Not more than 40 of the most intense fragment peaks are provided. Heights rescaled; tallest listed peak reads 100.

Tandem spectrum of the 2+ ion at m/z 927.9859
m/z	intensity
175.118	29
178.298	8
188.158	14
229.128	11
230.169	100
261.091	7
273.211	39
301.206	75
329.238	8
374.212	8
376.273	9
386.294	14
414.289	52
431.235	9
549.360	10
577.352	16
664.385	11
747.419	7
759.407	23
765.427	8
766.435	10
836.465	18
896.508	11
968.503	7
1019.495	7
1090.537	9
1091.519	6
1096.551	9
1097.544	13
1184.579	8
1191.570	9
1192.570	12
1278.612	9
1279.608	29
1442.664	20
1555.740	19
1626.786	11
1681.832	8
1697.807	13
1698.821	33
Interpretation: (+229.16)-ALYSTAMESIQGGAAR
Certainty: 0.99
Modified residues: a TMT 6/10/11-plex tag on the N-terminus
Precursor error: +3.5 ppm
Cleavages seen: 10 of 15
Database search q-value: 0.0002
Residues the ladder does not order: M7-E8, S9-Q11, G13-A15
Identified fragments: {"175.12": "y1", "374.21": "y4", "431.24": "y5", "759.41": "y8", "1019.50": "y10", "1090.54": "y11", "1191.57": "y12", "1278.61": "y13", "301.21": "b1", "414.29": "b2", "577.35": "b3", "664.39": "b4", "765.43": "b5", "836.47": "b6", "1096.55": "b8", "229.13": "y2-NH3", "747.42": "b5-H2O", "273.21": "a1", "386.29": "a2", "549.36": "a3", "261.09": "ME internal", "230.17": "cleaved tag", "1192.57": "y12 13C"}

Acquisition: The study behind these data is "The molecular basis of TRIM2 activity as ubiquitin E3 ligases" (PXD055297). Organisms in this study: Homo sapiens and Mus musculus. The sample: method: TMT isobaric labelling, high pH reversed-phase fractionation, nanoLC-MS/MS DDA; fraction: fraction 3. Enzymatic digestion was performed using trypsin. How were the ions fragmented? By HCD.